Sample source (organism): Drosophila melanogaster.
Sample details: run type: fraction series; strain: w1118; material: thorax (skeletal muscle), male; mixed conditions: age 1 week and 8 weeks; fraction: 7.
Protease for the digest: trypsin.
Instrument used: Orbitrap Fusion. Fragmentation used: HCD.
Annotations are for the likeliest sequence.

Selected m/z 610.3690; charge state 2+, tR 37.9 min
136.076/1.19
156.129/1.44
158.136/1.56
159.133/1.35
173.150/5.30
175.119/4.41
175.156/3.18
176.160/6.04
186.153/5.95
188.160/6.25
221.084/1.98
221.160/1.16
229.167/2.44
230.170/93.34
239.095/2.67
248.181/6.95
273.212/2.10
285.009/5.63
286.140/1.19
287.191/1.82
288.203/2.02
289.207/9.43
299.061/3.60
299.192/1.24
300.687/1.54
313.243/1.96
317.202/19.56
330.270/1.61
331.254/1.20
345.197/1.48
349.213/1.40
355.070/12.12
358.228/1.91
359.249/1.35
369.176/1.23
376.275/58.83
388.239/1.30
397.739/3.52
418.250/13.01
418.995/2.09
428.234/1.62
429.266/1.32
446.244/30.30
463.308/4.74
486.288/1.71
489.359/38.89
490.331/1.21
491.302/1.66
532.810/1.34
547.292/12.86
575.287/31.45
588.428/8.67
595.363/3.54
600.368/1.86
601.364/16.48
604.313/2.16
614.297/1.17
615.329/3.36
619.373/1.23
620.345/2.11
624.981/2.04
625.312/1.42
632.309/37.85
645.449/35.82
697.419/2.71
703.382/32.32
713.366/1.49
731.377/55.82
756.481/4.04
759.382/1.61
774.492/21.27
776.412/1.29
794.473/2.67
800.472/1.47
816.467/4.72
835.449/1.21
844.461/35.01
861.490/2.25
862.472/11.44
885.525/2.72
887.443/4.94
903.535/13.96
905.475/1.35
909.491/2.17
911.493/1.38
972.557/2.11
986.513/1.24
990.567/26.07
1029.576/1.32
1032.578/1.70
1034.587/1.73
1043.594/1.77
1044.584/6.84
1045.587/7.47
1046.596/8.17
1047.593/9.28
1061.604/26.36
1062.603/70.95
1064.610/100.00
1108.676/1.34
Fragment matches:
230.170 → tag ion
286.140 → int(EGV)
289.207 → a1
317.202 → b1
359.249 → y1-NH3
376.275 → y1
418.250 → a2
428.234 → b2-H2O
446.244 → b2
489.359 → y2
547.292 → a3
575.287 → b3
588.428 → y3
601.364 → p-H2O^2
604.313 → a4
614.297 → b4-H2O
632.309 → b4
645.449 → y4
703.382 → a5
713.366 → b5-H2O
731.377 → b5
756.481 → y5-H2O
774.492 → y5
816.467 → a6
844.461 → b6
885.525 → y6-H2O
903.535 → y6
Best match: (+229.16)-SEEGVLK(+229.16) (99%)
Mods: a TMT 6/10/11-plex tag on the N-terminus and a TMT 6/10/11-plex tag on K7
Formula: C48[13C]8H96N10[15N]2O17
Theoretical neutral mass: 1218.7225 Da
Explained intensity: 58%
Cleavages seen: 6 of 6
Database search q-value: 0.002
Measured neutral mass: 1218.723 Da
Order not fixed by the main ion series: none